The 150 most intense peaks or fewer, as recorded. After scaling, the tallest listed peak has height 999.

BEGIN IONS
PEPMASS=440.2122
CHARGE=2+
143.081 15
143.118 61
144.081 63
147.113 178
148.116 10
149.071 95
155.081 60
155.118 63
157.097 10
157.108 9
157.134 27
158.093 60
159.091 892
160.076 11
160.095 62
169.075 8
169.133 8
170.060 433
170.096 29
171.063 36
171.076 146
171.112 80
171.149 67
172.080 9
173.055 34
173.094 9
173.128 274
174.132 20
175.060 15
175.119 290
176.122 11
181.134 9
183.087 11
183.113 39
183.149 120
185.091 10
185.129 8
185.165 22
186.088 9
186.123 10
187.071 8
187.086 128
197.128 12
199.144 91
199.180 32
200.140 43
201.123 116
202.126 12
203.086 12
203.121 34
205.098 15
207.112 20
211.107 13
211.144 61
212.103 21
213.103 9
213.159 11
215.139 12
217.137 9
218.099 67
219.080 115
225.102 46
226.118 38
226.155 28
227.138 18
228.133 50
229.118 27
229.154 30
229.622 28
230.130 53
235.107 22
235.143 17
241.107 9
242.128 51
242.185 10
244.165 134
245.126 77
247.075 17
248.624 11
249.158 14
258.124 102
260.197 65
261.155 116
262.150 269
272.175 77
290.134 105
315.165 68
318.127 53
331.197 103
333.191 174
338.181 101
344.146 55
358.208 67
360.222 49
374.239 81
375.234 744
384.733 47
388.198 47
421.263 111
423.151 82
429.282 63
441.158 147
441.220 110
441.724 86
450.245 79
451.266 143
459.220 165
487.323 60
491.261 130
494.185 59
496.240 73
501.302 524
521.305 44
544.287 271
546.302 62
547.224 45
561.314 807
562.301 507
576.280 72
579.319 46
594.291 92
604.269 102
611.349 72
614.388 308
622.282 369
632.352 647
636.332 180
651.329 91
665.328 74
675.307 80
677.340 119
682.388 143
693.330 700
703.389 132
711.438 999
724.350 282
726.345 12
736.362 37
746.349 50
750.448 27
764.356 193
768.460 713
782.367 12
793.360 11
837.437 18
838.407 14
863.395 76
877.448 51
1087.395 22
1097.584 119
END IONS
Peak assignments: 147.11: y1 +K | 333.19: y2 +W | 491.26: y4 +SA | 562.30: y5 +A | 693.33: y6 +M | 318.13: b2 +WM | 544.29: y5-H2O | 290.13: a2 | 159.09: imm(W) | 148.12: y1+i | 160.10: imm(W)+i
Sequence: WMASAWK
Est. probability: 98%
Next best: n/a
Modifications: none | Calculated mass: 878.4109 Da | Backbone bonds with an ion: 5 of 6 | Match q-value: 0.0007 | From protein: Thrombospondin type-1 domain-containing protein 7A (THSD7A, Q9UPZ6) | Observed mass: 878.410 Da | Order taken from the database: S4-A5

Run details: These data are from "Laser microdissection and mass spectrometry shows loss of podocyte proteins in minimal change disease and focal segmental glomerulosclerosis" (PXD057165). The origin of the sample is Homo sapiens. Recorded for this sample: material: kidney glomeruli (laser-microdissected, FFPE biopsy); clinical group: membranous nephropathy. Proteins were digested with trypsin. Measurements were performed with Q Exactive as the instrument.